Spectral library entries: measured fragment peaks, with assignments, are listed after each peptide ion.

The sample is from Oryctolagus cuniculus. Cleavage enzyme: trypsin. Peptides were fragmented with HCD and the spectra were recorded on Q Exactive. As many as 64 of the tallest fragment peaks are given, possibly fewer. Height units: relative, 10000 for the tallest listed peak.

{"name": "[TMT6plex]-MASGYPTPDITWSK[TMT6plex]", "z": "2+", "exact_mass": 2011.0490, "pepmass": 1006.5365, "mass": [100.0971, 136.0757, 159.0915, 171.1125, 173.1495, 175.1560, 176.1597, 186.1526, 188.1594, 199.1077, 213.0868, 228.5637, 229.1664, 230.1700, 273.2121, 298.1763, 301.2061, 314.1349, 326.1701, 333.2152, 361.2101, 372.2435, 376.2750, 404.2518, 409.2070, 411.1869, 427.2176, 432.2475, 447.3128, 463.3068, 491.2837, 519.2798, 548.3043, 558.2900, 576.3006, 600.3555, 635.3736, 649.3880, 711.3685, 730.4265, 739.2996, 739.3628, 750.4341, 758.4209, 789.9302, 855.4537, 863.5195, 893.4373, 909.4698, 919.4596, 920.4742, 937.4653, 1075.5963, 1099.5691, 1149.5453, 1229.6760, 1253.6517, 1255.6744, 1273.6998, 1411.7329, 1580.8116, 1651.8573, 1854.9153, 1855.9219], "abundance": [281, 538, 429, 572, 770, 318, 418, 885, 589, 488, 1205, 480, 327, 10000, 441, 349, 968, 368, 924, 1753, 3014, 1055, 2767, 879, 449, 755, 644, 2267, 464, 2644, 447, 1629, 440, 354, 4395, 1595, 514, 1948, 3599, 513, 347, 4395, 1733, 768, 285, 659, 1881, 350, 326, 311, 271, 1385, 2719, 292, 1201, 290, 466, 451, 1834, 318, 412, 335, 490, 608], "assignment": ["", "imm(Y)", "imm(W)", "internal PT-CO", "", "", "", "", "", "internal PT", "internal PD", "", "", "intact tag", "", "", "", "internal TPD", "internal PDI", "a1", "b1", "", "y1", "a2", "", "internal PTPD", "internal TPDI", "b2", "", "y2", "a3", "b3", "a4", "b4-H2O", "b4", "", "", "y3", "a5", "", "", "b5", "y4", "", "", "", "y5", "", "a7", "b7-H2O", "", "b7", "y7", "", "b9", "", "", "", "y9", "", "y12", "y13", "", ""]}
How sure: very strong

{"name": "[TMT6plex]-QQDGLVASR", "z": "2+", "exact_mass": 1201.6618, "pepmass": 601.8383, "mass": [101.0713, 112.0871, 113.0711, 116.0706, 119.2805, 131.7367, 133.0971, 135.0746, 151.5529, 158.0923, 159.0765, 173.1175, 173.1503, 175.1189, 175.1562, 176.1595, 186.1532, 188.1596, 230.1699, 245.1235, 247.1961, 262.1504, 262.4515, 270.1806, 286.1379, 292.6471, 301.1138, 316.1608, 321.1579, 330.2334, 333.1871, 345.1975, 348.9373, 358.2283, 364.9599, 375.2310, 432.2578, 471.2600, 486.2868, 585.3383, 592.8281, 658.3347, 717.3886, 743.4198, 771.4190, 789.9393, 845.4395, 870.4877, 941.5205, 1027.5189, 1028.5179, 1044.5479, 1045.5437, 1048.5502, 1102.8848], "abundance": [900, 2396, 677, 1522, 526, 595, 618, 534, 477, 5358, 892, 598, 533, 10000, 608, 1207, 773, 1693, 9043, 2655, 818, 1428, 540, 1298, 619, 566, 781, 3106, 924, 2035, 1150, 584, 584, 4320, 561, 554, 925, 585, 1162, 766, 761, 5093, 1053, 3668, 6619, 773, 1124, 2246, 1430, 750, 1336, 2993, 6129, 4411, 677], "assignment": ["imm(Q)", "imm(R-NH3)", "", "", "", "", "", "", "", "y1-NH3", "internal AS", "", "", "y1", "", "", "", "", "intact tag", "y2-NH3", "", "y2", "", "internal GLV", "internal DGL", "", "internal QDG", "y3-NH3", "", "a1", "y3", "", "", "b1", "", "", "y4", "", "b2", "y6-NH3", "parent-H2O 2+", "b4", "y7", "a5", "b5", "", "y8", "b6", "b7", "", "", "", "", "", ""]}
How sure: very strong

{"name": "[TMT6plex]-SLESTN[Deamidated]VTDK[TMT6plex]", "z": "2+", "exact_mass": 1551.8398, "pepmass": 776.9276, "mass": [106.5580, 123.9850, 125.0035, 140.1999, 146.4302, 179.3997, 184.0457, 218.4813, 222.1572, 230.1698, 317.2023, 338.9848, 351.8818, 361.9623, 376.2749, 387.5838, 402.2899, 416.9779, 429.1735, 430.2857, 471.1660, 516.0942, 531.3337, 559.3277, 587.3464, 592.3492, 630.1186, 691.4152, 705.6465, 790.1550, 862.4349, 907.4915, 971.3267, 1177.5645, 1395.7112, 1397.7190], "abundance": [852, 1021, 845, 765, 807, 747, 845, 810, 872, 10000, 3962, 1279, 1003, 838, 6272, 827, 1169, 856, 1069, 1719, 996, 899, 1182, 1886, 1523, 1420, 1071, 1066, 869, 1184, 3256, 1111, 1041, 1756, 1227, 1311], "assignment": ["", "", "", "", "", "", "", "", "", "intact tag", "b1", "", "", "", "y1", "", "a2", "", "", "b2", "", "", "a3", "b3", "", "y3", "", "y4", "", "", "b6", "y6", "", "", "", ""]}
How sure: very strong